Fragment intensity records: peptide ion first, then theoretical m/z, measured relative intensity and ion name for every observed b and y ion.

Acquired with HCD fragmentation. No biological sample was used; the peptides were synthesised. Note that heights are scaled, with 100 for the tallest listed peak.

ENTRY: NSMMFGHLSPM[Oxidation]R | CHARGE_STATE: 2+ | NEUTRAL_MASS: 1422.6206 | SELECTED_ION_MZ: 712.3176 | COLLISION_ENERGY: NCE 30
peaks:
175.119/32 y1, 202.082/49 b2, 333.123/100 b3, 378.695/11 y6^2, 419.207/38 y3, 464.163/32 b4, 480.740/14 y8^2, 506.239/59 y4
546.260/32 y9^2, 611.780/51 y10^2, 619.323/54 y5, 655.296/15 y11^2, 756.382/33 y6, 805.312/34 b7, 813.404/90 y7, 918.396/15 b8
960.472/70 y8, 1005.428/28 b9
$$$$

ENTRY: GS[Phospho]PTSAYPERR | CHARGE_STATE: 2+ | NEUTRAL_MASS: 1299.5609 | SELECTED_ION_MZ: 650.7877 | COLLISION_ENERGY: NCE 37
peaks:
175.119/96 y1, 331.220/61 y2, 360.693/9 y5^2, 396.212/7 y6^2, 439.728/18 y7^2, 460.263/2 y3, 490.251/7 y8^2, 538.778/100 y9^2
557.315/49 y4, 720.379/24 y5, 791.416/12 y6, 878.448/22 y7, 979.496/26 y8, 1076.548/2 y9
$$$$

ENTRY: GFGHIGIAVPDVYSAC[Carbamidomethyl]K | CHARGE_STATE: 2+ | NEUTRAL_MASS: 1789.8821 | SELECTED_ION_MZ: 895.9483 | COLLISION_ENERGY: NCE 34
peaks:
147.113/13 y1, 205.097/4 b2, 307.143/59 y2, 378.181/26 y3, 399.178/90 b4, 465.213/53 y4, 512.262/44 b5, 532.780/1 b11^2
569.283/35 b6, 582.314/1 b12^2, 628.276/40 y5, 640.321/7 y12^2, 682.367/27 b7, 727.344/30 y6, 753.404/30 b8, 842.371/4 y7
852.473/39 b9, 939.424/100 y8, 1038.492/18 y9, 1064.552/7 b11, 1109.530/22 y10, 1163.621/5 b12, 1222.614/7 y11, 1279.635/33 y12
1392.719/7 y13
$$$$

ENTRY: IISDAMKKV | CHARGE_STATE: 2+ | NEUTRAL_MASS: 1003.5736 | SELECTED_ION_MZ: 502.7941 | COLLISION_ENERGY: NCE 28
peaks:
118.086/4 y1, 227.175/29 b2, 246.181/26 y2, 314.207/2 b3, 374.276/5 y3, 380.207/2 b7^2, 389.710/11 y7^2, 429.234/1 b4
444.255/9 b8^2, 446.252/14 y8^2, 505.317/4 y4, 576.354/8 y5, 691.381/6 y6, 759.407/43 b7, 778.413/100 y7, 887.502/4 b8
891.497/14 y8
$$$$